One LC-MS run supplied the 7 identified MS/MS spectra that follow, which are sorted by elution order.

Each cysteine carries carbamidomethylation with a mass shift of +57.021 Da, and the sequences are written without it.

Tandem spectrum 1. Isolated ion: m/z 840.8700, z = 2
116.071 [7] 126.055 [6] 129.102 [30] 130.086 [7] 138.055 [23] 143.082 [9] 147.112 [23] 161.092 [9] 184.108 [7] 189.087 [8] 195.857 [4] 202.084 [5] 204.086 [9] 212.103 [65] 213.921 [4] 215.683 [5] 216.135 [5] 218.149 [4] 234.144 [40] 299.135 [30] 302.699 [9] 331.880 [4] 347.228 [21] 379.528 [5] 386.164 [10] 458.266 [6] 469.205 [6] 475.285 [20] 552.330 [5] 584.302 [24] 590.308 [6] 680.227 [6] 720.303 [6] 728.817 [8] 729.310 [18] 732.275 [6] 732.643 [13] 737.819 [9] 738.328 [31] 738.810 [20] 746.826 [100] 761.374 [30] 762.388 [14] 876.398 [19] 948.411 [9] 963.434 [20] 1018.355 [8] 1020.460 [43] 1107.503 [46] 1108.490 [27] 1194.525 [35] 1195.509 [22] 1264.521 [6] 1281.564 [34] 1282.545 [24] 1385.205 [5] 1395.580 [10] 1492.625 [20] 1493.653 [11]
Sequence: STPNSSSGSN[+0.9840]GNDQLSK (prob. 0.98)
Explained intensity: 69%
Neutral mass: 1679.725 Da
Annotated peaks: 147.112 is y1 | 234.144 is y2 | 347.228 is y3 | 475.285 is y4 | 590.308 is y5 | 761.374 is y7 | 876.398 is y8 | 963.434 is y9 | 1020.460 is y10 | 1107.503 is y11 | 1194.525 is y12 | 1281.564 is y13 | 1395.580 is y14 | 1492.625 is y15 | 746.826 is y15^2 | 189.087 is b2 | 129.102 is y1-H2O | 130.086 is y1-NH3 | 216.135 is y2-H2O | 458.266 is y4-NH3 | 1264.521 is y13-NH3 | 737.819 is y15-H2O^2 | 738.328 is y15-NH3^2 | 469.205 is b5-H2O | 161.092 is a2 | 184.108 is internal PN-CO | 202.084 is internal NS | 212.103 is internal PN | 299.135 is internal PNS | 386.164 is internal PNSS

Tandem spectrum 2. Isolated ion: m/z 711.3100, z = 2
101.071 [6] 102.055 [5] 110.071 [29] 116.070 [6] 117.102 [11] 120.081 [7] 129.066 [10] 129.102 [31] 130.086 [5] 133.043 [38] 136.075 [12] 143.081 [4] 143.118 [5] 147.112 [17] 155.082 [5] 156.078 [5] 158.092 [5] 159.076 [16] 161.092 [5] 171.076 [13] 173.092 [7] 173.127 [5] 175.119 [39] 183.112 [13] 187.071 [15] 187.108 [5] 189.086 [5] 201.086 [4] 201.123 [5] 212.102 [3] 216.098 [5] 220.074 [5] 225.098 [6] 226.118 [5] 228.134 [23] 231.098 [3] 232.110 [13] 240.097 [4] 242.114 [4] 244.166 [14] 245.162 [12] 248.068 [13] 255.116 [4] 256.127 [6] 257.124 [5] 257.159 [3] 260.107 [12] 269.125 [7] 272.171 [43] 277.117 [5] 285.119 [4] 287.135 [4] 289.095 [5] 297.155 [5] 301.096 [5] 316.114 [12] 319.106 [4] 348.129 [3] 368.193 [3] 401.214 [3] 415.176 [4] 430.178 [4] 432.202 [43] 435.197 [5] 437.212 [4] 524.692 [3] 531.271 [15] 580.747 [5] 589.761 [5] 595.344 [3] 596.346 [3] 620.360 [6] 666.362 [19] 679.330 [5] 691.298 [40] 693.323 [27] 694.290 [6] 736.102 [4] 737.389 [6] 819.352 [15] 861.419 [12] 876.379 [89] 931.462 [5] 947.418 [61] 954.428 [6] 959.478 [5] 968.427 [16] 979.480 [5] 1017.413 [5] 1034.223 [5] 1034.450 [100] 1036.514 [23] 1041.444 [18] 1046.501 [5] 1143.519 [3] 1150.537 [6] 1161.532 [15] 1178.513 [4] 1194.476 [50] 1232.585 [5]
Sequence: GAVCSAGQCVCPR (prob. 0.99)
Explained intensity: 54%
Neutral mass: 1420.605 Da
Annotated peaks: 175.119 is y1 | 272.171 is y2 | 432.202 is y3 | 531.271 is y4 | 691.298 is y5 | 819.352 is y6 | 876.379 is y7 | 947.418 is y8 | 1034.450 is y9 | 1194.476 is y10 | 129.066 is b2 | 228.134 is b3 | 158.092 is y1-NH3 | 415.176 is y3-NH3 | 430.178 is y7-NH3^2 | 101.071 is a2 | 159.076 is internal SA | 216.098 is internal SAG | 220.074 is internal CS-CO | 232.110 is internal VC-CO | 248.068 is internal CS | 257.124 is internal AGQ | 260.107 is internal VC | 289.095 is internal QC | 301.096 is internal CSA-H2O | 319.106 is internal CSA | 133.043 is Imm-C(cam)

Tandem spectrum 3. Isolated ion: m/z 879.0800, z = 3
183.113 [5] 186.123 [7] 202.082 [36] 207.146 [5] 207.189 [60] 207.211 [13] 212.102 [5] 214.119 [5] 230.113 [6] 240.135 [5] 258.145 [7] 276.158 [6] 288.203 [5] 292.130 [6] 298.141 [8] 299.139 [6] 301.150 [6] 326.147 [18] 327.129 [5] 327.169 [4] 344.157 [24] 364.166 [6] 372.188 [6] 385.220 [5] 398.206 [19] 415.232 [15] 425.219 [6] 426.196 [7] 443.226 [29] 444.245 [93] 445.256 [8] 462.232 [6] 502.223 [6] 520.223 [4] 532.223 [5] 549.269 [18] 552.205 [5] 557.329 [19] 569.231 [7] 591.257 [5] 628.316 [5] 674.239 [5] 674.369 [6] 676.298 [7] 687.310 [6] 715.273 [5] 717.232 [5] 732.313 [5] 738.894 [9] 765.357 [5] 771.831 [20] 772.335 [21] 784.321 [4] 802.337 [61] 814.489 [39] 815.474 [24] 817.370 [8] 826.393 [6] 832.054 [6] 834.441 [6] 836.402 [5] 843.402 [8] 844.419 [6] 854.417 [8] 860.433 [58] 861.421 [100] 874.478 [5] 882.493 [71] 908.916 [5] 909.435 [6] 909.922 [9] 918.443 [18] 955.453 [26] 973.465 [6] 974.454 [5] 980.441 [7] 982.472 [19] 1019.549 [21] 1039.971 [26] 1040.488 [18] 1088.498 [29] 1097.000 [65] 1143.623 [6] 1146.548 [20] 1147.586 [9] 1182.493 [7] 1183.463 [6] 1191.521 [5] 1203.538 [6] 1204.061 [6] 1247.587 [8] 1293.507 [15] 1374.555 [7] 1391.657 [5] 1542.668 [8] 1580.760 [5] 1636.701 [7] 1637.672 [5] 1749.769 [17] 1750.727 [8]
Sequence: AASNVNDEQDDEAEKHPEVLPAEK (prob. 0.99)
Explained intensity: 38%
Neutral mass: 2634.218 Da
Annotated peaks: 276.158 is y2 | 444.245 is y4 | 557.329 is y5 | 882.493 is y8 | 1019.549 is y9 | 674.369 is y12^2 | 738.894 is y13^2 | 982.472 is y17^2 | 1039.971 is y18^2 | 1097.000 is y19^2 | 1146.548 is y20^2 | 1203.538 is y21^2 | 230.113 is b3 | 344.157 is b4 | 443.226 is b5 | 258.145 is y2-H2O | 909.435 is y16-NH3^2 | 973.465 is y17-H2O^2 | 1088.498 is y19-NH3^2 | 212.102 is b3-H2O | 326.147 is b4-H2O | 327.129 is b4-NH3 | 425.219 is b5-H2O | 426.196 is b5-NH3 | 784.321 is b8-NH3 | 415.232 is a5 | 298.141 is internal PAE | 301.150 is internal SNV | 372.188 is internal ASNV

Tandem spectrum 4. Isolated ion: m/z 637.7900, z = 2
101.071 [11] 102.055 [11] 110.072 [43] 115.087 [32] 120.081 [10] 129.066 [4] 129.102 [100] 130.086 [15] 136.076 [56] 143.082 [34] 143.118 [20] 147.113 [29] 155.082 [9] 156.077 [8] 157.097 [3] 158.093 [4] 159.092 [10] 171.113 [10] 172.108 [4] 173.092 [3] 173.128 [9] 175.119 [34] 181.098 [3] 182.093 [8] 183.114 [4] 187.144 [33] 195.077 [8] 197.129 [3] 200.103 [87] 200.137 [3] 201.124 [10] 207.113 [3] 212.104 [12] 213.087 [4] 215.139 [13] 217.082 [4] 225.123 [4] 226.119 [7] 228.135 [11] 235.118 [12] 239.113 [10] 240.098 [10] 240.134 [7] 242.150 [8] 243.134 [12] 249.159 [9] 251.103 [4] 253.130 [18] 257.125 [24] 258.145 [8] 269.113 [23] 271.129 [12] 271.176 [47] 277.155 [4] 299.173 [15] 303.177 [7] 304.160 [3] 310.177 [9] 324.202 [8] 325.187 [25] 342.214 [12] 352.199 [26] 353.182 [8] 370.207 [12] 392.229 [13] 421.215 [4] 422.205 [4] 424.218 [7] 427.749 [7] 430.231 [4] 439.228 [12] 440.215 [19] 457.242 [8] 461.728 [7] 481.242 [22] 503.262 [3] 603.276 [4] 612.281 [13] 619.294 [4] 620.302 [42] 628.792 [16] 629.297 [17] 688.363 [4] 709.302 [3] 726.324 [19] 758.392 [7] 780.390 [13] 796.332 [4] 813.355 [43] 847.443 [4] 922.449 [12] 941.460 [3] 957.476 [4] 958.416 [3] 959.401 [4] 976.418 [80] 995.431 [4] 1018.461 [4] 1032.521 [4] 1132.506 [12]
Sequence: AAGVYSNMGNYK (prob. 0.90)
Explained intensity: 48%
Neutral mass: 1273.565 Da
Annotated peaks: 147.113 is y1 | 310.177 is y2 | 424.218 is y3 | 481.242 is y4 | 612.281 is y5 | 726.324 is y6 | 813.355 is y7 | 976.418 is y8 | 1132.506 is y10 | 143.082 is b2 | 200.103 is b3 | 299.173 is b4 | 129.102 is y1-H2O | 130.086 is y1-NH3 | 709.302 is y6-NH3 | 796.332 is y7-NH3 | 958.416 is y8-H2O | 959.401 is y8-NH3 | 182.093 is b3-H2O | 115.087 is a2 | 172.108 is a3 | 271.176 is a4 | 628.792 is parent-H2O^2 | 228.135 is internal AGV | 136.076 is Imm-Y | 629.297 is parent-H2O^2 M+1

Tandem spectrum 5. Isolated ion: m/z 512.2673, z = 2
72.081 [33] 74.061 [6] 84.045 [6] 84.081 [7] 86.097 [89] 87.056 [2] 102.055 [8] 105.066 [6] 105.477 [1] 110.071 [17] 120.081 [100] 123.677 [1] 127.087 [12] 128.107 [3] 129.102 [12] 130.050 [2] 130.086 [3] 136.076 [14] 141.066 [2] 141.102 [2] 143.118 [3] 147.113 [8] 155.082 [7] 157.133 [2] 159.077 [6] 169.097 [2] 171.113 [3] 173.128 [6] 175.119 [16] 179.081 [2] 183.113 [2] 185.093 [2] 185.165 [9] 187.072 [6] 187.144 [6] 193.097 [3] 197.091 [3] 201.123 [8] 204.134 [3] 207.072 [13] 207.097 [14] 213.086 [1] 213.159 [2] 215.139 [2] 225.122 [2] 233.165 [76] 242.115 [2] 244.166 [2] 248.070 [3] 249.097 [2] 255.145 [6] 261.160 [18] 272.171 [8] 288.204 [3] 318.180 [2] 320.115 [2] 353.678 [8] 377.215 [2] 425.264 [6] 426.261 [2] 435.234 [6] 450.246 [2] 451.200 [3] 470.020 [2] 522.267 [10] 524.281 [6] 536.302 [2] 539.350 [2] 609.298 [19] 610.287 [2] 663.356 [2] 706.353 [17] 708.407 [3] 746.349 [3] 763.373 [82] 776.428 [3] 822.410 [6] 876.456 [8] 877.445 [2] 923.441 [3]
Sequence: FLGPSSYPR (prob. 0.99)
Explained intensity: 65%
Neutral mass: 1022.520 Da
Annotated peaks: 175.119 is y1 | 272.171 is y2 | 435.234 is y3 | 522.267 is y4 | 609.298 is y5 | 706.353 is y6 | 353.678 is y6^2 | 763.373 is y7 | 876.456 is y8 | 261.160 is b2 | 318.180 is b3 | 255.145 is y2-NH3 | 746.349 is y7-NH3 | 233.165 is a2 | 127.087 is internal GP-CO | 143.118 is internal LG-CO | 155.082 is internal GP | 171.113 is internal LG | 185.093 is internal PS | 242.115 is internal GPS | 86.097 is Imm-L/I | 120.081 is Imm-F | 136.076 is Imm-Y

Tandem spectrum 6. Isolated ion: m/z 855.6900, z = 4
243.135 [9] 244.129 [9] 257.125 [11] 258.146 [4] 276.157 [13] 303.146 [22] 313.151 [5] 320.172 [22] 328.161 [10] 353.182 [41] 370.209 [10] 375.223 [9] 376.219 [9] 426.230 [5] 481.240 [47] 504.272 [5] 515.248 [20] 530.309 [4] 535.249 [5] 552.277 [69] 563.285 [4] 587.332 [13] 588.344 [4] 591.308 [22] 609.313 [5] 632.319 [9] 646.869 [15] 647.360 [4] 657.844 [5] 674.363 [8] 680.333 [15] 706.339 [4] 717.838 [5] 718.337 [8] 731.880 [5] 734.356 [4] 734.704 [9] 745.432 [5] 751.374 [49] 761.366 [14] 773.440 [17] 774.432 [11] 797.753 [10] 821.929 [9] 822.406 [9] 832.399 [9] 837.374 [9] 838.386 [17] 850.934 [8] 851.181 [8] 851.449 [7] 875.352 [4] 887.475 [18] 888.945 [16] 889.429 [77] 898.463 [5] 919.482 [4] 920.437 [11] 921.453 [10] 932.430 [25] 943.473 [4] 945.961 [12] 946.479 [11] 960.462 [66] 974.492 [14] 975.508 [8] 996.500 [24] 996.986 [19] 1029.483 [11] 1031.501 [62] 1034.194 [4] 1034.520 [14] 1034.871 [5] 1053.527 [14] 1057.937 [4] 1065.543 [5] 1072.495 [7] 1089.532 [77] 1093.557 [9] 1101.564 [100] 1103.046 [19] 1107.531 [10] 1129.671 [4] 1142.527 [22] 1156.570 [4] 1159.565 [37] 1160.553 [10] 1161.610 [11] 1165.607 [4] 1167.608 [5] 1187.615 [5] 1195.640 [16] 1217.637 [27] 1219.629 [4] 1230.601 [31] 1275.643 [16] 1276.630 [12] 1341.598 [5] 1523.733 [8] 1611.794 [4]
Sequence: YRPLGSVNSDKPLTNPRPPSVGGPPEDSGASAAK as its M+1 isotope (prob. 0.90)
Explained intensity: 38%
Neutral mass: 3418.731 Da (M+1 peak)
Annotated peaks: 376.219 is y4 | 504.272 is y6 | 591.308 is y7 | 706.339 is y8 | 932.430 is y10 | 1029.483 is y11 | 515.248 is y11^2 | 1523.733 is y17 | 888.945 is y19^2 | 945.961 is y20^2 | 996.500 is y21^2 | 1101.564 is y23^2 | 734.704 is y23^3 | 1165.607 is y24^2 | 320.172 is b2 | 530.309 is b4 | 587.332 is b5 | 674.363 is b6 | 773.440 is b7 | 887.475 is b8 | 974.492 is b9 | 1089.532 is b10 | 1217.637 is b11 | 609.313 is b11^2 | 657.844 is b12^2 | 821.929 is b15^2 | 1195.640 is b23^2 | 943.473 is b27^3 | 244.129 is y6-NH3^2 | 535.249 is y12-NH3^2 | 303.146 is b2-NH3 | 1072.495 is b10-NH3 | 745.432 is a7 | 850.934 is parent-H2O^4 | 851.181 is parent-NH3^4 | 258.146 is internal LGS | 313.151 is internal TNP

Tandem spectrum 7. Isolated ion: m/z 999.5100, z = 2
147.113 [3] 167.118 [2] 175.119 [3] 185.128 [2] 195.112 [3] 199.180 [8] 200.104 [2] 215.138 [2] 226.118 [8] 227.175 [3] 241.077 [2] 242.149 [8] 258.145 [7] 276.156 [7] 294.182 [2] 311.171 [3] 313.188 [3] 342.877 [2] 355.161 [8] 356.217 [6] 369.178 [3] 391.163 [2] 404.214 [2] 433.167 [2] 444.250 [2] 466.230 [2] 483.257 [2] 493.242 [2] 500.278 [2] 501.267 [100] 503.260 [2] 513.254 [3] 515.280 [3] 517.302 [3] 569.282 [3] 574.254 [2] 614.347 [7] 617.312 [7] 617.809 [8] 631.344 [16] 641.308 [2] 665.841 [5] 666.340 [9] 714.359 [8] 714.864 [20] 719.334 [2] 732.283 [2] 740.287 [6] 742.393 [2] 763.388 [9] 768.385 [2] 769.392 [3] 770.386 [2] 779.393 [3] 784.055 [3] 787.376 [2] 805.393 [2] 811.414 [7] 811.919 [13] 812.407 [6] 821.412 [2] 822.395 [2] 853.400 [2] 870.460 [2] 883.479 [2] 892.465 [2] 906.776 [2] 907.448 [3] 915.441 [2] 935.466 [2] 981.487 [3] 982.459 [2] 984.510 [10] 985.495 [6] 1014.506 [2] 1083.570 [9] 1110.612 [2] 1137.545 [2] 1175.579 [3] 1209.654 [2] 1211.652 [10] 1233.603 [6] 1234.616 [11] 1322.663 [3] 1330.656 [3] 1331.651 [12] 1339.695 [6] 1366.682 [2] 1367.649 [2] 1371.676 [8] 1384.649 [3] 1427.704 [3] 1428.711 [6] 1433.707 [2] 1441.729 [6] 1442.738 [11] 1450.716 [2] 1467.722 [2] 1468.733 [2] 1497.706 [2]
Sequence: ALGASMQQQVNQQIPQEK (prob. 0.99)
Explained intensity: 40%
Neutral mass: 1997.005 Da
Annotated peaks: 147.113 is y1 | 276.156 is y2 | 404.214 is y3 | 501.267 is y4 | 614.347 is y5 | 870.460 is y7 | 984.510 is y8 | 1083.570 is y9 | 1211.652 is y10 | 1339.695 is y11 | 907.448 is y16^2 | 185.128 is b2 | 242.149 is b3 | 313.188 is b4 | 787.376 is b8 | 915.441 is b9 | 1014.506 is b10 | 1384.649 is b13 | 258.145 is y2-H2O | 483.257 is y4-H2O | 1322.663 is y11-NH3 | 1450.716 is y12-NH3 | 167.118 is b2-H2O | 513.254 is b6-H2O | 641.308 is b7-H2O | 1367.649 is b13-NH3 | 355.161 is internal PQE

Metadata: The sample comes from Homo sapiens. Sample details: strain: OVISE; material: cultured cells; genotype: ARID1A mutant with tet-inducible wild-type ARID1A; treatment: vehicle (DMSO); time: 96 h; medium: RPMI 1640 with 10% fetal calf serum. Frag. method: HCD.